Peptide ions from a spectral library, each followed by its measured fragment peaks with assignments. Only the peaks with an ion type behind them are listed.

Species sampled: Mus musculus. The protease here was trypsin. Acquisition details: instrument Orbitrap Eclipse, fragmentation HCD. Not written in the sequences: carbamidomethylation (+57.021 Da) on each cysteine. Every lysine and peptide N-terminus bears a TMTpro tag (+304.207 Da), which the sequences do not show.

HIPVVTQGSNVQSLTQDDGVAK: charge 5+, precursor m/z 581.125
169.134 4 internal-PV-CO
197.128 6 internal-PV
230.114 9 internal-TQ
261.682 6 y2^2
305.215 16 tag ion
326.709 9 b3^2
376.243 21 b4^2
425.777 15 b5^2
442.273 29 b1
451.320 58 y1
467.295 21 b6-H2O^2
476.301 6 b6^2
522.357 100 y2
531.325 6 b7-H2O^2
540.331 7 b7^2
555.358 59 b2
568.842 15 b8^2
603.352 15 b9-H2O^2
612.358 8 b9^2
660.373 13 b10-H2O^2
669.379 19 b10^2
678.447 7 y4
718.913 15 b11^2
751.479 11 b4
817.453 6 b13-H2O^2
850.547 16 b5
908.500 4 y6
951.596 4 b6
Estimated probability: 0.99